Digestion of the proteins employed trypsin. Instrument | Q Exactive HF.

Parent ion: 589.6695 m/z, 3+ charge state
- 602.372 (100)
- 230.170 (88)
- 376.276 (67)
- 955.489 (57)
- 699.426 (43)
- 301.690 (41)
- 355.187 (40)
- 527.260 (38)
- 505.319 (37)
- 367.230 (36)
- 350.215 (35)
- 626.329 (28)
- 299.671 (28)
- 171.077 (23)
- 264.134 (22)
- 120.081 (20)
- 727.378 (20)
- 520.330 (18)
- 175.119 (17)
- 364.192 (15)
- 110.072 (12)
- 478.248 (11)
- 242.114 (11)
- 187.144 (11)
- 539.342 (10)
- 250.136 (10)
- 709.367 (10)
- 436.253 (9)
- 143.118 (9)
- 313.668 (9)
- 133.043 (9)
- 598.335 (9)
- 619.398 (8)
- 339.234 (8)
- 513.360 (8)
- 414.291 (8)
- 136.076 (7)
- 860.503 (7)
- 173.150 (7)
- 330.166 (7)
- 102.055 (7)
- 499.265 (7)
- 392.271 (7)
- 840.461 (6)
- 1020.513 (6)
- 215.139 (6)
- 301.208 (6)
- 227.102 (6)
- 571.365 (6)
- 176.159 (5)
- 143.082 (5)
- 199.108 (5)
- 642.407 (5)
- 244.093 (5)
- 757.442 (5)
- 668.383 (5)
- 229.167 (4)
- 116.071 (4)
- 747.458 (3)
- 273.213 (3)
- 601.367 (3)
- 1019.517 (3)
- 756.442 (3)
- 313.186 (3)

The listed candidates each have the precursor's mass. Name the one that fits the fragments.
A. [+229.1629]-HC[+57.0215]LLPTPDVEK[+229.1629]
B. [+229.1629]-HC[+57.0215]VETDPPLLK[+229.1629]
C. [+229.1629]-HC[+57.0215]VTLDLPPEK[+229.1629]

[+229.1629]-HC[+57.0215]VTLDLPPEK[+229.1629], listed as C.

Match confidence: very strong
Identified fragments: {"102.055": "E immonium", "110.072": "H immonium", "133.043": "C(cam) immonium", "187.144": "internal-TL-CO", "199.108": "internal-PE-CO", "215.139": "internal-TL", "227.102": "internal-PE", "230.170": "whole tag", "264.134": "b2 2+", "301.690": "y3 2+", "313.668": "b3 2+", "330.166": "internal-TLD", "339.234": "a1", "350.215": "y4 2+", "355.187": "b4-H2O 2+", "364.192": "b4 2+", "367.230": "b1", "376.276": "y1", "478.248": "b6 2+", "499.265": "a2", "505.319": "y2", "527.260": "b2", "598.335": "a3", "602.372": "y3", "626.329": "b3", "699.426": "y4", "709.367": "b4-H2O", "727.378": "b4", "840.461": "b5", "955.489": "b6"}